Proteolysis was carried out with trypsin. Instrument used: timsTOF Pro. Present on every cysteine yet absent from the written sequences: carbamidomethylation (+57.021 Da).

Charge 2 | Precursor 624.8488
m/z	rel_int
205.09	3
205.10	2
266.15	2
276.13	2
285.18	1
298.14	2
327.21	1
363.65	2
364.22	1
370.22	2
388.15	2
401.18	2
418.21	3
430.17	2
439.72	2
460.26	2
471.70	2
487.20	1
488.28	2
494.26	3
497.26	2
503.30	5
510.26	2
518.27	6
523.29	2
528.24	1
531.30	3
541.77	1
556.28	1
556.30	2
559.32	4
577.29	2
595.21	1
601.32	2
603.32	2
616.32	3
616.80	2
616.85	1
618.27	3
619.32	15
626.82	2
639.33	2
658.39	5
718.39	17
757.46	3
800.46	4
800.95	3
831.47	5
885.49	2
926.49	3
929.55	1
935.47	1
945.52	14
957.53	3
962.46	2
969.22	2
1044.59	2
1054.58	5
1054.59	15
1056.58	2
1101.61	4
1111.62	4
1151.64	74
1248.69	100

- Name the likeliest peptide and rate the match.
  PPPAEVVAALER (high)

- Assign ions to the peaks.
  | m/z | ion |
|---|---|
| 1248.69 | prec |
| 1151.64 | y11 |
| 1054.59 | y10 |
| 658.39 | y6 |
| 559.32 | y5 |
| 957.53 | y9 |
| 494.26 | PPAEV internal |
| 757.46 | y7 |
| 488.28 | y4 |
| 1056.58 | b11-H2O |
| 266.15 | PPA internal |

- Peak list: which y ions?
  y4, y5, y6, y7, y9, y10 and y11.

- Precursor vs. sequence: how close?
  The theoretical m/z is 624.8510, which gives an error of -3.5 ppm.

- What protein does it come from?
  Ribosomal RNA small subunit methyltransferase A (rsmA, Q9A7N5), residues 189 to 200.